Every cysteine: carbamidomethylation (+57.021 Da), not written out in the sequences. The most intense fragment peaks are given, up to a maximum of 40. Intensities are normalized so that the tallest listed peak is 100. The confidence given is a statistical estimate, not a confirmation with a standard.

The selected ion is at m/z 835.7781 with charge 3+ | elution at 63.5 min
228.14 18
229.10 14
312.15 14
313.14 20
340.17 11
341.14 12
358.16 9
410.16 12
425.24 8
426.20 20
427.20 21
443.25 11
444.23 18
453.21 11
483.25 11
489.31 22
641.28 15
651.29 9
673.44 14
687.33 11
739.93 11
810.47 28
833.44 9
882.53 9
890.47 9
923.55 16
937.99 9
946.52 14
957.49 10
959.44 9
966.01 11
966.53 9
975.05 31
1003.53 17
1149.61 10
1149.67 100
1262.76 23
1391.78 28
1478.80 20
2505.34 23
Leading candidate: INESIGQGDLSELPELHALTAGLK
P(correct): 90%
Modifications: none
Calculated mass: 2504.3122 Da
Precursor error: +0.1 ppm
Bond coverage: 9 of 23
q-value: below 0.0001
Labelled peaks:
228.14: b2
426.20: b4-H2O
489.31: y5
739.93: y14^2+
810.47: y8
923.55: y9
937.99: y18-NH3^2+
946.52: y18^2+
966.01: y19-H2O^2+
1149.67: y11
1262.76: y12
1391.78: y13
1478.80: y14
2505.34: prec

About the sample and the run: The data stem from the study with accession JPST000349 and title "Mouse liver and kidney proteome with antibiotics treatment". Species: Mus musculus. Liver and kidney membrane fractions (crude and plasma membrane), digested and analysed on a TripleTOF 5600 in information-dependent acquisition mode. Enzyme used for proteolysis: trypsin. These spectra were measured on TripleTOF 5600.